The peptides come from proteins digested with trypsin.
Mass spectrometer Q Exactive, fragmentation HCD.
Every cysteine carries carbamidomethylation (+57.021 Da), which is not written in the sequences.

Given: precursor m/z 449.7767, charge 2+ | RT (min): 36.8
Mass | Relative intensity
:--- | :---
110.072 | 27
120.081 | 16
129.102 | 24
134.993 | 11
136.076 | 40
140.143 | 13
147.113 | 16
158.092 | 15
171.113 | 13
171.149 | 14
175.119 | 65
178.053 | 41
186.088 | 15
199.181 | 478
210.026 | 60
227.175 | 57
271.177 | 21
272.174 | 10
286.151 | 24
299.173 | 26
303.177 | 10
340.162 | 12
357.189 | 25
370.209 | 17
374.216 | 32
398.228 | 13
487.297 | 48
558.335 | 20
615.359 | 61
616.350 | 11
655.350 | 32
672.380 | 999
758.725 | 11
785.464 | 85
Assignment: LIGGALAQR (very high)
PTMs: none
Chemical formula: C39H71N13O11
Bond coverage: 8 of 8
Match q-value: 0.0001
Fragment annotation: 672.380: y7 | 199.181: a2 | 785.464: y8 | 175.119: y1 | 615.359: y6 | 227.175: b2 | 487.297: y4 | 655.350: y7-NH3 | 374.216: y3 | 299.173: IGGA internal | 357.189: y3-NH3 | 286.151: y2-NH3 | 558.335: y5 | 186.088: GGA internal | 158.092: y1-NH3 | 171.113: IG internal | 303.177: y2